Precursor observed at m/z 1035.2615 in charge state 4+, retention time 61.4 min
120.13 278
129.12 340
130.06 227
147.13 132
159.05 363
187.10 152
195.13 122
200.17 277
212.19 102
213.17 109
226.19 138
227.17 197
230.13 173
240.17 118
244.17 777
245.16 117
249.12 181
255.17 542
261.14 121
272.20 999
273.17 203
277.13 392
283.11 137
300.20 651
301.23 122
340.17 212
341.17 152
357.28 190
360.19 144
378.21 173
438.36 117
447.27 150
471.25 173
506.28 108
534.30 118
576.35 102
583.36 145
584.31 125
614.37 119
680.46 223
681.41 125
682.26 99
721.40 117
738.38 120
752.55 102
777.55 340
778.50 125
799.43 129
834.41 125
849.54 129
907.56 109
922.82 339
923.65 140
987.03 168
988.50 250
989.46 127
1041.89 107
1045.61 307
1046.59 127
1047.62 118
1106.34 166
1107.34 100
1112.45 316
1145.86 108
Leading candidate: WLFETQPLEMIHQQEQQKPEEEEGKGPGGPPPELPK, probability 0.90
Mods: none | Error: +0.4 ppm | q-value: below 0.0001 | From protein: Xin actin-binding repeat-containing protein 1 (Xirp1, O70373) | Protein positions: 556-591 | Observed mass: 4137.017 Da
Ion assignments: 120.13 is F immonium | 129.12 is y1-H2O | 147.13 is y1 | 159.05 is W immonium | 226.19 is y2-H2O | 227.17 is y2-NH3 | 244.17 is y2 | 272.20 is a2 | 300.20 is b2 | 357.28 is y3 | 447.27 is b3 | 576.35 is b4 | 583.36 is y5 | 680.46 is y6 | 681.41 is y6 M+1 | 777.55 is y7 | 778.50 is y7 M+1 | 834.41 is y8 | 922.82 is y18²⁺ | 988.50 is y10 | 989.46 is y10 M+1 | 1045.61 is y11 | 1046.59 is y11 M+1

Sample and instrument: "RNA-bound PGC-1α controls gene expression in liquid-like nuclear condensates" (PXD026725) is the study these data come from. The analysed material came from Mus musculus. The study asks how the C-terminal domain of the transcriptional coactivator PGC-1α binds RNA and assembles protein complexes in muscle cells. Recombinant His-tagged PGC-1α CTD was used to pull down interacting proteins from C2C12 myotube nuclear extracts, with or without RNase treatment, against no-bait controls; TMT proteomics was also performed. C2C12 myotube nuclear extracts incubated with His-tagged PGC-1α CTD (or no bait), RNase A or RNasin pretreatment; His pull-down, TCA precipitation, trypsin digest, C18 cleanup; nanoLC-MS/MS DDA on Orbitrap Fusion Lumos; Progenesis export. Digested with trypsin. Fragment m/z values are accurate only to about 0.5.